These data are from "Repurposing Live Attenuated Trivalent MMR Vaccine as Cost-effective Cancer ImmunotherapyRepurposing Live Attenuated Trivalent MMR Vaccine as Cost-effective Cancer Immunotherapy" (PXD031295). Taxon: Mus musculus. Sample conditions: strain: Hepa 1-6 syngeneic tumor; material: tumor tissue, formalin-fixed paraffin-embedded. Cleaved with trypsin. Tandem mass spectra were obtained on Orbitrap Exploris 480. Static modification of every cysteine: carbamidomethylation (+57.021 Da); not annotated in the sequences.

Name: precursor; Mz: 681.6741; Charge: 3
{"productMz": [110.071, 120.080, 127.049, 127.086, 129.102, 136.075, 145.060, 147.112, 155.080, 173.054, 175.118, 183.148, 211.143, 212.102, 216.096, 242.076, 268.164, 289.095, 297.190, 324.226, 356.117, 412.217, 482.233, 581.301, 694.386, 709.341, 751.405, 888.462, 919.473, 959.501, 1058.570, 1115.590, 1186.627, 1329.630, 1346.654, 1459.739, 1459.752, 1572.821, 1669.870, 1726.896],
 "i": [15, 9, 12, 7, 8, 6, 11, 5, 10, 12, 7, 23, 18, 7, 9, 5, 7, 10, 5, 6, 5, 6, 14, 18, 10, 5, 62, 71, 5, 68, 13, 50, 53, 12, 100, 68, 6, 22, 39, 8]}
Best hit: GDSGGPLLCAGVAHGIVSYGR - 99%
Formula: C87H139N27O28S
Theoretical neutral mass: 2042.0004 Da
Precursor mass error: +0.1 ppm
Matched intensity: 84%
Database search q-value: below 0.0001
Protein's organism: Mus musculus
Fragment ions:
* 110.071 = imm H
* 127.086 = internal-GP-CO
* 136.075 = imm Y
* 145.060 = a2
* 155.080 = internal-GP
* 173.054 = b2
* 175.118 = y1
* 183.148 = internal-PL-CO
* 211.143 = internal-PL
* 212.102 = internal-GGP
* 242.076 = b3-H2O
* 268.164 = internal-GPL
* 289.095 = internal-CAG
* 324.226 = internal-PLL
* 356.117 = b5-H2O
* 482.233 = y4
* 581.301 = y5
* 694.386 = y6
* 751.405 = y7
* 888.462 = y8
* 959.501 = y9
* 1058.570 = y10
* 1115.590 = y11
* 1186.627 = y12
* 1329.630 = y13-NH3
* 1346.654 = y13
* 1459.752 = y14
* 1572.821 = y15
* 1669.870 = y16
* 1726.896 = y17